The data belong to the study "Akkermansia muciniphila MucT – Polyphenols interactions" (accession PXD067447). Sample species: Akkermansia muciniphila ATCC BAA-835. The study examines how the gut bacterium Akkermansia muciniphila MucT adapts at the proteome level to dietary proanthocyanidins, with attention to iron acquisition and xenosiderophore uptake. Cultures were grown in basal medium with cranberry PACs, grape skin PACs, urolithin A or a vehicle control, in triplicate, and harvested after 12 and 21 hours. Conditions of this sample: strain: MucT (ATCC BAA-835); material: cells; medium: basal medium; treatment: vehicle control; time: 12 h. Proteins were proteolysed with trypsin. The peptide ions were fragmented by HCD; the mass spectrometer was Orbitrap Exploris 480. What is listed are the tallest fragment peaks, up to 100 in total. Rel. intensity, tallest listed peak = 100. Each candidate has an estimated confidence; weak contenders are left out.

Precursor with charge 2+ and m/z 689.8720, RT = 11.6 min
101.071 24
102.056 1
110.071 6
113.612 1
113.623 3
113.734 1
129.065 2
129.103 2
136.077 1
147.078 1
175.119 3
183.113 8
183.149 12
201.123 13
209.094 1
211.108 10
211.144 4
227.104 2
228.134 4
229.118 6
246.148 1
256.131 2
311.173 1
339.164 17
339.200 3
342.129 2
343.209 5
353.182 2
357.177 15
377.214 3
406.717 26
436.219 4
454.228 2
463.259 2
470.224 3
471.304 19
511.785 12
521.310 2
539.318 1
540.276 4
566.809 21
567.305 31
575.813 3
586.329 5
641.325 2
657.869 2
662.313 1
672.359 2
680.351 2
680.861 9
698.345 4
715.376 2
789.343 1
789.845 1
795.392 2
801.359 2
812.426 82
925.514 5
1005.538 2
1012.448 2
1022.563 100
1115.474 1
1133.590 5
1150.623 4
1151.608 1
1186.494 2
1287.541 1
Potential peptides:
* EVQPIPEDKPAR (prob. 99%)
Modified residues: none
Monoisotopic mass: 1377.7252 Da
Intensity explained: 82%
Cleavages seen: 10 of 11
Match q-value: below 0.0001
Protein match: RNA helicase (Amuc_0452, B2UNH8)
Residues: 429-440
Residues whose order the peaks leave open: E1-V2
Fragment assignments:
- imm Q, 101.071
- a1, 102.056
- y1, 175.119
- int(PI-28), 183.149
- a2, 201.123
- int(PE-18), 209.094
- b2-18, 211.108
- int(PI), 211.144
- int(PE), 227.104
- int(VQ), 228.134
- b2, 229.118
- b3-18, 339.164
- int(QPI), 339.200
- int(PED), 342.129
- y3, 343.209
- b3, 357.177
- y7^2, 406.717
- b4-18, 436.219
- b4, 454.228
- y8^2, 463.259
- int(PEDK), 470.224
- y4, 471.304
- y9^2, 511.785
- y10-18^2, 566.809
- y10^2, 575.813
- y5, 586.329
- precursor-18^2, 680.861
- y6-17, 698.345
- y6, 715.376
- y7-17, 795.392
- y7, 812.426
- y8, 925.514
- y9-17, 1005.538
- y9, 1022.563
- b10, 1133.590
- y10, 1150.623
Likely also present: LRKCQNCGSSTPGHTACPNCGTYTTR/4 at m/z 689.81, with y3 377.214, y4 540.276, y5 641.325, y7 801.359, y9 1012.448, y11 1186.494, y12 1287.541